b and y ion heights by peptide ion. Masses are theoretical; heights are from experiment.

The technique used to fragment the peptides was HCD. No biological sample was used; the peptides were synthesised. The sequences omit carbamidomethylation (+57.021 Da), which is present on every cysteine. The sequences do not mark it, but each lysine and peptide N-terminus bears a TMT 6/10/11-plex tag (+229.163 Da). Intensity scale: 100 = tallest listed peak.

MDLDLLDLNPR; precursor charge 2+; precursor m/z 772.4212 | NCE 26
m_z=175.119, rel=2, assignment=y1
m_z=272.172, rel=12, assignment=y2
m_z=361.211, rel=9, assignment=b1
m_z=386.215, rel=3, assignment=y3
m_z=476.238, rel=31, assignment=b2
m_z=499.299, rel=100, assignment=y4
m_z=589.322, rel=5, assignment=b3
m_z=614.326, rel=5, assignment=y5
m_z=704.349, rel=39, assignment=b4
m_z=727.410, rel=3, assignment=y6
m_z=817.433, rel=7, assignment=b5
m_z=840.494, rel=35, assignment=y7
m_z=930.517, rel=6, assignment=b6
m_z=955.521, rel=3, assignment=y8
m_z=1045.544, rel=76, assignment=b7
m_z=1068.605, rel=20, assignment=y9
m_z=1158.628, rel=5, assignment=b8
m_z=1183.632, rel=8, assignment=y10
m_z=1272.671, rel=12, assignment=b9

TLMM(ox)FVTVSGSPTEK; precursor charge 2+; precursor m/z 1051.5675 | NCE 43
m_z=331.218, rel=96, assignment=b1
m_z=376.276, rel=81, assignment=y1
m_z=444.302, rel=100, assignment=b2
m_z=505.318, rel=25, assignment=y2
m_z=575.342, rel=84, assignment=b3
m_z=606.366, rel=6, assignment=y3
m_z=703.419, rel=76, assignment=y4
m_z=722.378, rel=12, assignment=b4
m_z=790.451, rel=9, assignment=y5
m_z=847.472, rel=18, assignment=y6
m_z=869.446, rel=6, assignment=b5
m_z=934.504, rel=20, assignment=y7
m_z=968.515, rel=3, assignment=b6
m_z=1033.573, rel=10, assignment=y8
m_z=1134.620, rel=9, assignment=y9
m_z=1380.757, rel=3, assignment=y11

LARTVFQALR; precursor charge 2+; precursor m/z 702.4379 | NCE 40
m_z=175.119, rel=100, assignment=y1
m_z=288.203, rel=6, assignment=y2
m_z=343.254, rel=26, assignment=b1
m_z=359.240, rel=6, assignment=y3
m_z=385.758, rel=2, assignment=b5^2
m_z=414.291, rel=13, assignment=b2
m_z=459.292, rel=5, assignment=b6^2
m_z=487.299, rel=7, assignment=y4
m_z=495.796, rel=2, assignment=y8^2
m_z=523.321, rel=38, assignment=b7^2
m_z=531.314, rel=4, assignment=y9^2
m_z=558.840, rel=26, assignment=b8^2
m_z=570.393, rel=5, assignment=b3
m_z=615.382, rel=17, assignment=b9^2
m_z=634.367, rel=6, assignment=y5
m_z=733.436, rel=8, assignment=y6
m_z=770.509, rel=3, assignment=b5
m_z=834.483, rel=14, assignment=y7
m_z=917.577, rel=7, assignment=b6
m_z=1045.636, rel=12, assignment=b7
m_z=1116.673, rel=9, assignment=b8

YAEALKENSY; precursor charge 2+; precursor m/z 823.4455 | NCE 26
m_z=269.113, rel=2, assignment=y2
m_z=393.234, rel=62, assignment=b1
m_z=464.271, rel=37, assignment=b2
m_z=567.850, rel=57, assignment=b6^2
m_z=593.313, rel=49, assignment=b3
m_z=632.371, rel=94, assignment=b7^2
m_z=664.350, rel=33, assignment=b4
m_z=689.393, rel=100, assignment=b8^2
m_z=732.909, rel=92, assignment=b9^2
m_z=777.434, rel=28, assignment=b5
m_z=869.457, rel=24, assignment=y5
m_z=982.541, rel=16, assignment=y6
m_z=1053.578, rel=30, assignment=y7
m_z=1134.692, rel=3, assignment=b6
m_z=1182.620, rel=20, assignment=y8
m_z=1253.657, rel=42, assignment=y9
m_z=1263.735, rel=2, assignment=b7

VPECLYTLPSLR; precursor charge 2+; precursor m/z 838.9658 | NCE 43
m_z=175.119, rel=56, assignment=y1
m_z=288.203, rel=8, assignment=y2
m_z=329.239, rel=100, assignment=b1
m_z=375.235, rel=4, assignment=y3
m_z=472.288, rel=44, assignment=y4
m_z=555.334, rel=12, assignment=b3
m_z=585.372, rel=17, assignment=y5
m_z=686.420, rel=18, assignment=y6
m_z=715.365, rel=21, assignment=b4
m_z=828.449, rel=22, assignment=b5
m_z=849.483, rel=18, assignment=y7
m_z=962.567, rel=10, assignment=y8
m_z=991.512, rel=10, assignment=b6
m_z=1092.560, rel=7, assignment=b7
m_z=1122.598, rel=22, assignment=y9
m_z=1251.640, rel=6, assignment=y10
m_z=1348.693, rel=73, assignment=y11

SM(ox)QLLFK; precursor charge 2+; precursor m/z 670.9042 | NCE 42
m_z=317.202, rel=74, assignment=b1
m_z=376.276, rel=100, assignment=y1
m_z=464.238, rel=8, assignment=b2
m_z=523.344, rel=92, assignment=y2
m_z=592.296, rel=13, assignment=b3
m_z=636.428, rel=52, assignment=y3
m_z=705.380, rel=9, assignment=b4
m_z=749.512, rel=22, assignment=y4
m_z=818.464, rel=7, assignment=b5
m_z=877.571, rel=9, assignment=y5
m_z=965.533, rel=2, assignment=b6

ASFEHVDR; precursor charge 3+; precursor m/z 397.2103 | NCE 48
m_z=175.119, rel=98, assignment=y1
m_z=263.640, rel=6, assignment=y4^2
m_z=290.146, rel=23, assignment=y2
m_z=301.207, rel=94, assignment=b1
m_z=388.239, rel=100, assignment=b2
m_z=389.214, rel=29, assignment=y3
m_z=526.273, rel=8, assignment=y4
m_z=535.308, rel=12, assignment=b3
m_z=664.350, rel=4, assignment=b4